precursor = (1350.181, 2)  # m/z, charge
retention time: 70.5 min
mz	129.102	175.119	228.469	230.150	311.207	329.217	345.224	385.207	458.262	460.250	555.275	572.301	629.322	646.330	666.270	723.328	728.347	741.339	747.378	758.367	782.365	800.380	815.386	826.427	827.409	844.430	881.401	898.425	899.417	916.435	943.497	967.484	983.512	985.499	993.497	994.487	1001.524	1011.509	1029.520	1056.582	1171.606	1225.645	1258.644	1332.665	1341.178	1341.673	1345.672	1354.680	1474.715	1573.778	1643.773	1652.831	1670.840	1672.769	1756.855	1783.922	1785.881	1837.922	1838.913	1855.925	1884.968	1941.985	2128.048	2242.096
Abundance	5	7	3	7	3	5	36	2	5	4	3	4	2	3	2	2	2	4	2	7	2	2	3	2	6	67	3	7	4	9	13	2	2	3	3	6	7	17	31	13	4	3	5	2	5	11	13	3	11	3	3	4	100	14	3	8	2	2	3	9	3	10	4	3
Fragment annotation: 175.119 is y1, 345.224 is y3, 460.250 is y4, 646.330 is y5, 747.378 is y6, 844.430 is y7, 943.497 is y8, 1056.582 is y9, 1171.606 is y10, 1258.644 is y11, 1345.672 is y12, 1474.715 is y13, 1573.778 is y14, 1670.840 is y15, 1783.922 is y16, 1884.968 is y17, 1941.985 is y18, 2128.048 is y20, 2242.096 is y21, 230.150 is b2, 329.217 is b3, 458.262 is b4, 572.301 is b5, 629.322 is b6, 758.367 is b7, 815.386 is b8, 916.435 is b9, 1029.520 is b10, 1225.645 is b12, 1354.680 is b13, 1643.773 is b16, 1756.855 is b17, 1855.925 is b18, 826.427 is y7-18, 827.409 is y7-17, 1652.831 is y15-18, 311.207 is b3-18, 555.275 is b5-17, 741.339 is b7-17, 898.425 is b9-18, 899.417 is b9-17, 1011.509 is b10-18, 1837.922 is b18-18, 1838.913 is b18-17, 1001.524 is a10, 1341.178 is p-18(2+), 1341.673 is p-17(2+)
First choice: TKVENGEGTIPVESSDIVPTWDGIR
Match probability: 0.99
Modified residues: none
Chemical formula: C117H187N31O42
Calculated monoisotopic mass: 2698.3450 Da
Backbone bonds with an ion: 22 of 24
From protein: Double-stranded RNA-specific adenosine deaminase (ADAR, P55265)
Protein's organism: Homo sapiens

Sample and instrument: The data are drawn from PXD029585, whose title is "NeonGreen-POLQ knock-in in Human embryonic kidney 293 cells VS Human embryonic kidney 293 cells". This one is from Homo sapiens. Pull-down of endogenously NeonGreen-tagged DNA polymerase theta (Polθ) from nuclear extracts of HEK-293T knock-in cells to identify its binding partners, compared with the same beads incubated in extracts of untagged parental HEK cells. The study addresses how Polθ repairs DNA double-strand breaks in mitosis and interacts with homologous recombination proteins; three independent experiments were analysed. Digestion: trypsin. For these measurements the instrument was Orbitrap Exploris 480 and fragmentation was done by HCD.